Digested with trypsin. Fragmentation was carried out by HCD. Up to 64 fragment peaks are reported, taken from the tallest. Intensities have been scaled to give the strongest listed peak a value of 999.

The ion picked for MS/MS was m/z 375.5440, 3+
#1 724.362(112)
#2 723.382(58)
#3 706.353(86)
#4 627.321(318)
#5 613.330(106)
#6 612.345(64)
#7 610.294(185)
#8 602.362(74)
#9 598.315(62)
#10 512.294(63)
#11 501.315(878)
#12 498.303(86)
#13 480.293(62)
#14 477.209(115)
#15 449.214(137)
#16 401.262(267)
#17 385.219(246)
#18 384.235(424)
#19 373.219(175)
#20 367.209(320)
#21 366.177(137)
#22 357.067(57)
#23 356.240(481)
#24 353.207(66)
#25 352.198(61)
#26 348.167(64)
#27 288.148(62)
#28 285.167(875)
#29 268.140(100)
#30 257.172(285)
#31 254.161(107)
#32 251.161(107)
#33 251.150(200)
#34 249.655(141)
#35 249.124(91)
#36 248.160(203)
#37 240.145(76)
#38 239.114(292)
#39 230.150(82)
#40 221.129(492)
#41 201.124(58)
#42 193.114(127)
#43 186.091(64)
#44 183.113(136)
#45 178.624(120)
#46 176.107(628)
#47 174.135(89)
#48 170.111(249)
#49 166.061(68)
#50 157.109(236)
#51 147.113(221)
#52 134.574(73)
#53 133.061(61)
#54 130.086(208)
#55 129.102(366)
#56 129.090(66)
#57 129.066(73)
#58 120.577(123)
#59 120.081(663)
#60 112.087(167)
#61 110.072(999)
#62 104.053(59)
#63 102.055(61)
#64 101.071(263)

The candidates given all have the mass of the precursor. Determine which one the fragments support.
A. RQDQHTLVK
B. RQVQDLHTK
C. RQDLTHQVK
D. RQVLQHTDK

The answer is RQVQDLHTK, option B. Number of matched b and y ions: 2 for A, 11 for B, 3 for C and 3 for D.

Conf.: 99%
Peak identities: 110.072 -> imm. H; 285.167 -> b2; 356.240 -> a3; 384.235 -> b3; 129.102 -> y1-H2O; 367.209 -> b3-NH3; 627.321 -> b5; 239.114 -> internal HT; 257.172 -> a2; 101.071 -> imm. Q; 385.219 -> y3; 147.113 -> y1; 130.086 -> y1-NH3; 248.160 -> y2; 251.150 -> internal LH; 610.294 -> b5-NH3; 112.087 -> imm. R-NH3; 249.655 -> y4²⁺; 366.177 -> internal DLH; 193.114 -> y3²⁺; 724.362 -> y6-NH3; 613.330 -> y5; 268.140 -> b2-NH3; 498.303 -> y4; 230.150 -> y2-H2O; 134.574 -> b2-NH3²⁺; 512.294 -> b4; 480.293 -> y4-H2O; 352.198 -> internal LHT; 723.382 -> b6-NH3